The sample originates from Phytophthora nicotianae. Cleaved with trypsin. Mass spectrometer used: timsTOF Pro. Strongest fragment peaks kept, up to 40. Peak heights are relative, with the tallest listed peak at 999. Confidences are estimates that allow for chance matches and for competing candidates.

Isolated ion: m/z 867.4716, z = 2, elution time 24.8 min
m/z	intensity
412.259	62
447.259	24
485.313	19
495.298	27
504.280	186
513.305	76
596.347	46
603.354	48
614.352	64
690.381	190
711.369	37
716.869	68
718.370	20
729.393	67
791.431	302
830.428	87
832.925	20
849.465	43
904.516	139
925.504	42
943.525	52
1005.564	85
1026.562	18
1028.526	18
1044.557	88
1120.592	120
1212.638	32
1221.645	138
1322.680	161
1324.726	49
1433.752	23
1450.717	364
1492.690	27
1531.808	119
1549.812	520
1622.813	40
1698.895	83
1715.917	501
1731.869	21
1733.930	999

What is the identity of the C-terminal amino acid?
Lysine, written K.

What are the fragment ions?
447.259: y(5); 504.280: y(6) +G; 603.354: y(7) +V; 690.381: y(8) +S; 791.431: y(9) +T; 904.516: y(10) +L; 1005.564: y(11) +T; 1120.592: y(12) +D; 1221.645: y(13) +T; 1322.680: y(14) +T; 1549.812: y(16) +VQ; 412.259: b(4); 513.305: b(5) +T; 614.352: b(6) +T; 729.393: b(7) +D; 830.428: b(8) +T; 943.525: b(9) +L; 1044.557: b(10) +T; 716.869: y(15)-H2O++; 1531.808: y(16)-H2O; 495.298: b(5)-H2O; 596.347: b(6)-H2O; 711.369: b(7)-H2O; 925.504: b(9)-H2O; 1026.562: b(10)-H2O; 1212.638: b(12)-H2O; 485.313: a(5); 1733.930: precursor

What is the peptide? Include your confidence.
AIVQTTDTLTSVGGGSVK
Probability correct: 0.99

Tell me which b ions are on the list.
b4, b5, b6, b7, b8, b9 and b10.

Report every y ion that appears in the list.
y5, y6, y7, y8, y9, y10, y11, y12, y13, y14 and y16.

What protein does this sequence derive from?
Putative auto-transporter adhesin head GIN domain-containing protein (AM587_10015589, A0A0W8CDG1), residues 703 to 720 (shared; other genes: 2).

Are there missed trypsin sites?
No missed cleavages.